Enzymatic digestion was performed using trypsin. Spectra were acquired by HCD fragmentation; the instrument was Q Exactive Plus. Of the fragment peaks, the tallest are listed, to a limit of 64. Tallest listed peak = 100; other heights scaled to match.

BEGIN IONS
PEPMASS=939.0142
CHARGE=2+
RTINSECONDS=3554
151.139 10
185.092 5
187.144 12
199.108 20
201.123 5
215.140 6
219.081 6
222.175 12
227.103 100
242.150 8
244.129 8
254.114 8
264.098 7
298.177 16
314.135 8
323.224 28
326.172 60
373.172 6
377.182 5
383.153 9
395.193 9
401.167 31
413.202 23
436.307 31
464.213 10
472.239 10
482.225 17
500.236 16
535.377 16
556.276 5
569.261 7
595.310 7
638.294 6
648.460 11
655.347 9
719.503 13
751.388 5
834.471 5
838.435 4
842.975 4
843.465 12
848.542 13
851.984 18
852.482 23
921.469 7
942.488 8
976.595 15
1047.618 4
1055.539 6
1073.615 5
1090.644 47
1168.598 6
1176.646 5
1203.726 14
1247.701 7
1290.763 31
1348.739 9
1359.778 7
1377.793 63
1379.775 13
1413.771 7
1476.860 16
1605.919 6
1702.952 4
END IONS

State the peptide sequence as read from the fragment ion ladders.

The precursor sits at m/z 939.0142 with charge 2+, so the neutral mass is 1876.014 Da.

The y ions, taken from the C-terminus, build up from water plus a proton (19.018):
y1 151.139: +132.121 = K(+4.03)
y2 222.175: +71.036 = A
y3 323.224: +101.049 = T
y4 436.307: +113.083 = L/I
y5 535.377: +99.070 = V
y6 648.460: +113.083 = L/I
y7 719.503: +71.043 = A
y8 848.542: +129.039 = E
y9 976.595: +128.053 = Q
y10 1090.644: +114.049 = N
y11 1203.726: +113.082 = L/I
y12 1290.763: +87.037 = S
y13 1377.793: +87.030 = S
y14 1476.860: +99.067 = V
y15 1605.919: +129.059 = E
y16 1702.952: +97.033 = P
The last y ion falls 174.07 short of MH+, which corresponds to maybe S + S

b series read N-terminus first; origin at a proton (1.007):
b? 401.167: +400.160 = residues left unassigned
b? 500.236: +99.069 = V

Reading, N- to C-terminus: [174.07 Da]PEVSSLNQEALVLTAK(+4.03) (unresolved stretches are given as masses). Each L may be isoleucine.

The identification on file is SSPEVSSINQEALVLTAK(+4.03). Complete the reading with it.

Gap 174.07 -> SS (174.064)
Calculated mass 1876.009 Da; observed 1876.014 Da.

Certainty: 99%
Fragment ions: 151.14 y1; 222.18 y2; 323.22 y3; 436.31 y4; 535.38 y5; 648.46 y6; 719.50 y7; 848.54 y8; 976.60 y9; 1090.64 y10; 1203.73 y11; 1290.76 y12; 1377.79 y13; 1476.86 y14; 1605.92 y15; 1702.95 y16; 851.98 y16++; 401.17 b4; 500.24 b5; 1073.62 y10-NH3; 1359.78 y13-H2O; 842.98 y16-H2O++; 843.47 y16-NH3++; 254.11 b3-H2O; 383.15 b4-H2O; 482.23 b5-H2O; 569.26 b6-H2O; 244.13 a3; 373.17 a4; 472.24 a5; 185.09 int. SP; 187.14 int. LT-CO; 199.11 int. PE-CO; 201.12 int. SI; 215.14 int. LT; 227.10 int. PE; 314.14 int. SPE; 326.17 int. PEV; 413.20 int. SPEV; 852.48 y16++ M+1